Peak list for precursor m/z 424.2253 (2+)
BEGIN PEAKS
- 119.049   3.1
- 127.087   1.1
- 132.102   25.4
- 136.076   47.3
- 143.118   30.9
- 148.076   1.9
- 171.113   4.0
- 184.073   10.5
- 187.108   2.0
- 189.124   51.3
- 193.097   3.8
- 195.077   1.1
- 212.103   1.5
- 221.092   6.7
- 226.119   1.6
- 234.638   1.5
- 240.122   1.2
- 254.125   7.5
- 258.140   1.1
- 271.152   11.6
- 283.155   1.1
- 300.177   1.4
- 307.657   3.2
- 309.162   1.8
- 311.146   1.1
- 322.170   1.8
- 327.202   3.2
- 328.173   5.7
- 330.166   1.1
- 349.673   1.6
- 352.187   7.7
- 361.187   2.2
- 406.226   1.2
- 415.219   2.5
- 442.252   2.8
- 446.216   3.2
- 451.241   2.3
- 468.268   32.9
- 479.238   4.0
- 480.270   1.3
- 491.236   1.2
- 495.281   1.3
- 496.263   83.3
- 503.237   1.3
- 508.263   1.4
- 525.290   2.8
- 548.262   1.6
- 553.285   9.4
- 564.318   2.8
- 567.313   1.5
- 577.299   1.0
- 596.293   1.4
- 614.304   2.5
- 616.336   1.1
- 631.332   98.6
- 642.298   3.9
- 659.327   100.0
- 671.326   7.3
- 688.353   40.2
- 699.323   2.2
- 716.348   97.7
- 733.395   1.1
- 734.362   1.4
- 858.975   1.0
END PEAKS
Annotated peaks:
ion	m/z
y1	132.102
y2	189.124
y3	352.187
y6	577.299
y7	733.395
b2	271.152
b3	328.173
b5	496.263
b6	659.327
b6(2+)	330.166
b7	716.348
y2-H2O	171.113
b2-NH3	254.125
b3-NH3	311.146
b5-NH3	479.238
b5-NH3(2+)	240.122
b6-NH3	642.298
b7-NH3	699.323
b7-H2O(2+)	349.673
a3	300.177
a5	468.268
a6	631.332
a7	688.353
prec-H2O(2+)	415.219
internal YG-CO	193.097
internal YG	221.092
internal GPA	226.119
Y immonium	136.076
Plausible peptides:
- NRGPAYGL (confidence 99%)
Chemical formula: C37H58N12O11 | Theoretical neutral mass: 846.4348 Da | Error: +1.5 ppm | Matched intensity: 85% | Precursor neutral mass: 846.436 Da | Residues whose order the peaks leave open: P4-A5

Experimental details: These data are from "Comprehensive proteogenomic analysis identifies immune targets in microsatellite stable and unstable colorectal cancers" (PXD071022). Sample source (organism): Homo sapiens. The peptides went into the measurement without being digested by a protease. Spectra were acquired on Orbitrap Ascend.